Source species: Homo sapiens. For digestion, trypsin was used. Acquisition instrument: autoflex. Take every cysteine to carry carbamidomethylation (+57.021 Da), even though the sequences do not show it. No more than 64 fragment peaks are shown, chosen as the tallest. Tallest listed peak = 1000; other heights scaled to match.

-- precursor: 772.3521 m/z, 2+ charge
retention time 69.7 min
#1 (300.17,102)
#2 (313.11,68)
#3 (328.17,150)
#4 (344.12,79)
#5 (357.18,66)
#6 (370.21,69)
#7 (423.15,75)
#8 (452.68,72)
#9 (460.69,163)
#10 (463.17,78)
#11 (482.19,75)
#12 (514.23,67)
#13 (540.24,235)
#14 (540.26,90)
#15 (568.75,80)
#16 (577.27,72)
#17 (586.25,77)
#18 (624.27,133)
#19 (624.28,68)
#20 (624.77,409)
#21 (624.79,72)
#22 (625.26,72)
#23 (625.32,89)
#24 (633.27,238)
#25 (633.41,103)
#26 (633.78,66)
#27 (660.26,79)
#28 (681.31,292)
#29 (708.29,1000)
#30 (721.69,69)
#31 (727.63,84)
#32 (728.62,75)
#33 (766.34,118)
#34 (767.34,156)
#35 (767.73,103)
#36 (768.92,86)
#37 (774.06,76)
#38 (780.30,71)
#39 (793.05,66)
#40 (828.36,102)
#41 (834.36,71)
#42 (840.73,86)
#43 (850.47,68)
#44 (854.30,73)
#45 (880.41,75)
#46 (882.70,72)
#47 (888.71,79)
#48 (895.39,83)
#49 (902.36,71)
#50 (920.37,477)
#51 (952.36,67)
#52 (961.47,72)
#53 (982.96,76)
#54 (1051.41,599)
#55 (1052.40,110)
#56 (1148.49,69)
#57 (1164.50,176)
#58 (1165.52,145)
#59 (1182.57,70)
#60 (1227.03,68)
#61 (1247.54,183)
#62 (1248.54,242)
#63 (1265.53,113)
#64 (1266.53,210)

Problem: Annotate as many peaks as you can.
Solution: b4 = 482.19; b6 +PE = 708.29; b8 +PD = 920.37; b8^2 = 460.69; b9 +M = 1051.41; b10 +I = 1164.50; b11 +T = 1265.53; b11^2 = 633.27; b8-18 = 902.36; b11-18 = 1247.54; b11-18^2 = 624.27; b11-17^2 = 624.77; b12-17^2 = 681.31; b11-18 13C = 1248.54

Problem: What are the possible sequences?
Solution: HSEQPEPDMITIF
How sure: 98%
Also possible: none close